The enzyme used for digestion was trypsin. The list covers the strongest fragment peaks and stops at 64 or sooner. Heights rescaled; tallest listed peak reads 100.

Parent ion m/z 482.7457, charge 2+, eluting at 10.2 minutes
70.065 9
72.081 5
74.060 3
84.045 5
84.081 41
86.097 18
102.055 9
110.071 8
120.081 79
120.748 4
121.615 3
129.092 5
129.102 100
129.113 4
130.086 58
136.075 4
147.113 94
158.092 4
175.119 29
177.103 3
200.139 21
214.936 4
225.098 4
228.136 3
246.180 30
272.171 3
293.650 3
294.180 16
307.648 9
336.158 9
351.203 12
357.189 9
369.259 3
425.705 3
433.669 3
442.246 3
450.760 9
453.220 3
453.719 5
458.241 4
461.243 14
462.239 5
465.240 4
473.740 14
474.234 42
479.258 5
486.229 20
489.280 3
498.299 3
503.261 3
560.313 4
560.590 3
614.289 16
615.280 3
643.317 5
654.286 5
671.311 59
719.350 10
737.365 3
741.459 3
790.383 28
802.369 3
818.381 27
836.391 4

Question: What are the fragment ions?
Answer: immonium E-H2O at 84.045, immonium K-NH3 at 84.081, immonium E at 102.055, immonium F at 120.081, y1-H2O at 129.102, a1 at 129.113, y1-NH3 at 130.086, y1 at 147.113, y2 at 294.180, b5++ at 307.648, b6++ at 336.158, y3 at 351.203, b3 at 357.189, y4-NH3 at 462.239, prec-H2O++ at 473.740, prec-NH3++ at 474.234, y4 at 479.258, b4 at 486.229, b5 at 614.289, a6 at 643.317, b6-NH3 at 654.286, b6 at 671.311, a7 at 790.383, b7 at 818.381

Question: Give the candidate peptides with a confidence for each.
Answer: RAEEQGFK (95%)